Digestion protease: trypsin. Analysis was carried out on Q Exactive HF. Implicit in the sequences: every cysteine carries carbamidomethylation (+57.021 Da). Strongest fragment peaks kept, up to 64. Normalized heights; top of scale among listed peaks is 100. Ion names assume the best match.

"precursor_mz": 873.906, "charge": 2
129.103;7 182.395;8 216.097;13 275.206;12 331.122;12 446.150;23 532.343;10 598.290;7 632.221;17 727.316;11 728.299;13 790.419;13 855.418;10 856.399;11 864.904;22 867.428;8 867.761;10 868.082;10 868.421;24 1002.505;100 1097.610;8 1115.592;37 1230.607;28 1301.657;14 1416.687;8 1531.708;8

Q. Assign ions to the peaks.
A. 275.206 y2 +KK | 532.343 y4 +KE | 790.419 y6 +EE | 1002.505 y8 +PD | 1115.592 y9 +L | 1230.607 y10 +D | 1301.657 y11 +A | 1416.687 y12 +D | 1531.708 y13 +D | 216.097 b2 +TN | 331.122 b3 +D | 446.150 b4 +D | 632.221 b6 +AD | 129.103 y1-H2O | 728.299 b13-NH3++ | 864.904 parent-H2O++

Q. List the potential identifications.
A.
1. TNDDADLPDEEKEKK	0.99

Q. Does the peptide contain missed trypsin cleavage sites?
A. 2: after K12 and K14.

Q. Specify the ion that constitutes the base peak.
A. m/z 1002.505 is assigned as y8, that is, the last 8 residues (PDEEKEKK), charge 1+.